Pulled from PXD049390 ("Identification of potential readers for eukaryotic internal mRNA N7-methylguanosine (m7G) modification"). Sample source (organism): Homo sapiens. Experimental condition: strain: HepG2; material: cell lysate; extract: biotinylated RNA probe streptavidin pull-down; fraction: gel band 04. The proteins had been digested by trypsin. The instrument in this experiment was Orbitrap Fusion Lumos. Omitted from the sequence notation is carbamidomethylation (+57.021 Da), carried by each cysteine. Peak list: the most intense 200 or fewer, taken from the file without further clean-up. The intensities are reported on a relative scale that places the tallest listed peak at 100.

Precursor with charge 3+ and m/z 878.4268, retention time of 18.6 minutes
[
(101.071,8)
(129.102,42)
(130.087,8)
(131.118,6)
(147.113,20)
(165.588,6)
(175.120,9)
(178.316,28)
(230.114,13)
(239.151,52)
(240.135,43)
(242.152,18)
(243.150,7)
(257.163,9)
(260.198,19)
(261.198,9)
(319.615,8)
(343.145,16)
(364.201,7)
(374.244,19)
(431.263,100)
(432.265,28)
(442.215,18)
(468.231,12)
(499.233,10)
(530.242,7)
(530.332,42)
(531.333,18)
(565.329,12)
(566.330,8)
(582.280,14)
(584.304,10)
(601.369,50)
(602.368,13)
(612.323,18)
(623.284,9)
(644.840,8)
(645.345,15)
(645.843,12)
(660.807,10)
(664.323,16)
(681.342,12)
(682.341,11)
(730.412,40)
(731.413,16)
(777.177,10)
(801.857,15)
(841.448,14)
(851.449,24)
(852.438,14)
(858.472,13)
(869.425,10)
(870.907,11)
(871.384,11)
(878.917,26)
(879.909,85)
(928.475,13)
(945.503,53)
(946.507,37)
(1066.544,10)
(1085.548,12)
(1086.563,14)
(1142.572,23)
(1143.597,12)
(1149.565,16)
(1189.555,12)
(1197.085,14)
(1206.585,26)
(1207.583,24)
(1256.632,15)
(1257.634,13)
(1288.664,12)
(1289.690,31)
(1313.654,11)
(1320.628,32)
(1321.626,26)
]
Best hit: QKPMNVGLSETQNGGM[Oxidation]SQEAVGNIK
Confidence: 0.99
Modifications: oxidation on M16
Calculated monoisotopic mass: 2632.2585 Da
Bond coverage: 13 of 24
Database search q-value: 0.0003
Protein: ATP-dependent RNA helicase DDX18 (DDX18, Q9NVP1)
Location: 58-82
Protein's organism: Homo sapiens
Measured neutral mass: 2632.259 Da
Peak annotations: 101.07 = a1, 129.10 = y1-18, 130.09 = y1-17, 147.11 = y1, 230.11 = int TQ, 239.15 = b2-18, 240.14 = b2-17, 257.16 = b2, 260.20 = y2, 343.15 = int PMN, 374.24 = y3, 431.26 = y4, 432.27 = y4 13C, 442.22 = int PMNV, 468.23 = b4-17, 499.23 = int PMNVG, 530.33 = y5, 531.33 = y5 13C, 601.37 = y6, 602.37 = y6 13C, 612.32 = int PMNVGL, 681.34 = b6-17, 730.41 = y7, 731.41 = y7 13C, 841.45 = y8-17, 851.45 = b8-17, 858.47 = y8, 928.48 = y9-17, 945.50 = y9, 946.51 = y9 13C, 1066.54 = b10-18, 1149.57 = y11, 1189.56 = y12-17, 1206.59 = y12, 1207.58 = y12 13C, 1256.63 = y13-64, 1257.63 = y13-64 13C, 1313.65 = b12, 1320.63 = y13, 1321.63 = y13 13C